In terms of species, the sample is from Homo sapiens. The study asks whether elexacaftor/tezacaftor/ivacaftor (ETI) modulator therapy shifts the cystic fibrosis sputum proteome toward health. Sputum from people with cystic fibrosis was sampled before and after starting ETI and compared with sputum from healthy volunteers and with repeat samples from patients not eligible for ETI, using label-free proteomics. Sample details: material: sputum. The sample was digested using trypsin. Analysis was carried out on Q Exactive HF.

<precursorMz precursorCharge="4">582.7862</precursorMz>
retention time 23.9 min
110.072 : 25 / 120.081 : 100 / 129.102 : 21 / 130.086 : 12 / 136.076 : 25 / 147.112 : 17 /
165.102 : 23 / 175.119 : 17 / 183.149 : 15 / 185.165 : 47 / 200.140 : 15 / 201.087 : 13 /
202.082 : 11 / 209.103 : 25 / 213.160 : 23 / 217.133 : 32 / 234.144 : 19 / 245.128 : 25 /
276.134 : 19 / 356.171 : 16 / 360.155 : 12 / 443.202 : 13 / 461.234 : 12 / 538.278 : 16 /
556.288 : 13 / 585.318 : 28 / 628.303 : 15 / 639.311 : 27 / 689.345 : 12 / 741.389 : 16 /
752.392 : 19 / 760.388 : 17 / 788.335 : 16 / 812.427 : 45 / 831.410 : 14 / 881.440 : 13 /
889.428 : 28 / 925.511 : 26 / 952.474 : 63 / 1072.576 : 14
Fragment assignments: 147.112 -> y1 +K; 234.144 -> y2 +S; 628.303 -> y5 +H[Carbamidomethyl]AE; 741.389 -> y6 +I; 812.427 -> y7 +A; 925.511 -> y8 +I; 1072.576 -> y9 +F; 585.318 -> y10++ +P; 209.103 -> b2 +AH; 356.171 -> b3 +F; 443.202 -> b4 +S; 556.288 -> b5 +I; 129.102 -> y1-H2O; 130.086 -> y1-NH3; 538.278 -> b5-H2O; 201.087 -> internal AE; 202.082 -> internal SN; 217.133 -> internal PF-CO; 245.128 -> internal PF; 360.155 -> internal DPF; 110.072 -> immonium H; 120.081 -> immonium F
Assignment: AHFSISNSAEDPFIAIH[Carbamidomethyl]AESK
Estimated probability: 60%
Lower-ranked matches: AHFSISNSAEDPFIAIHAE[Carbamidomethyl]SK - 10%
These differ only in where the modification sits.
Measured neutral mass: 2327.116 Da